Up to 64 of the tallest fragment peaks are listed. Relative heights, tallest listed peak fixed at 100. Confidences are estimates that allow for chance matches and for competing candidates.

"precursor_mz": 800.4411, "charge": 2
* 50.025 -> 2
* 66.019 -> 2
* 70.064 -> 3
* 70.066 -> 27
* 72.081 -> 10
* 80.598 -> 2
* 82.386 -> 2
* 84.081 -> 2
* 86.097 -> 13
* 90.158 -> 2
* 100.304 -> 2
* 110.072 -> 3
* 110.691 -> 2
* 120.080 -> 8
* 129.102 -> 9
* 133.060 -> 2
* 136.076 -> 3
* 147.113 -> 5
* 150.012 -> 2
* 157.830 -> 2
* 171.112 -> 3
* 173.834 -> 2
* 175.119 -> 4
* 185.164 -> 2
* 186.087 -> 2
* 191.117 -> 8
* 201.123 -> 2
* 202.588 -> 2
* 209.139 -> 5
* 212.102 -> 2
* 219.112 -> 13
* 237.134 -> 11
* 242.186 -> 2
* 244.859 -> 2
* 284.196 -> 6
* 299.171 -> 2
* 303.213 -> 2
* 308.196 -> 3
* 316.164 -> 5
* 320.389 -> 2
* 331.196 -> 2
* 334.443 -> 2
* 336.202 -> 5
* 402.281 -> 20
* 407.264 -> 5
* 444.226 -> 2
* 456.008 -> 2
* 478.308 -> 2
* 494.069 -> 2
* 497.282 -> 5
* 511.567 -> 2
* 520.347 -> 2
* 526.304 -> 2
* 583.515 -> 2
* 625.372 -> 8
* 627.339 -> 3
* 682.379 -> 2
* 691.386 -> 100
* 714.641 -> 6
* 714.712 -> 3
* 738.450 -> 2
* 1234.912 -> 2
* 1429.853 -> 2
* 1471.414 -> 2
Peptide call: FAPPLVISEEDVRK
Estimated confidence: 99%
Mods: none
Matched intensity: 69%
Cleavages seen: 8 of 13
Source protein: Ornithine aminotransferase (CNAG_05134, J9VP99)
Protein positions: 405-418
Taxon: Cryptococcus neoformans
Measured neutral mass: 1598.868 Da
Identified fragments:
70.066  imm P
72.081  imm V
84.081  imm K-NH3
86.097  imm L/I
120.080  imm F
129.102  y1-H2O
147.113  y1
191.117  a2
201.123  internal IS
219.112  b2
303.213  y2
308.196  internal PPL
316.164  b3
402.281  y3
407.264  internal PPLV
520.347  internal PPLVI
526.304  b5
625.372  b6
682.379  y12-H2O 2+
691.386  y12 2+
738.450  b7

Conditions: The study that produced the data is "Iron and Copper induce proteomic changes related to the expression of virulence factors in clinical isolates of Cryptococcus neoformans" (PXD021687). Taxonomy: Cryptococcus neoformans VNI. Sample details: strain: clinical isolate 2807 (VNI); material: cytoplasmic protein extract of yeast cells; medium: minimal medium. Enzyme: trypsin. The mass spectrometer used for acquisition was Q Exactive HF.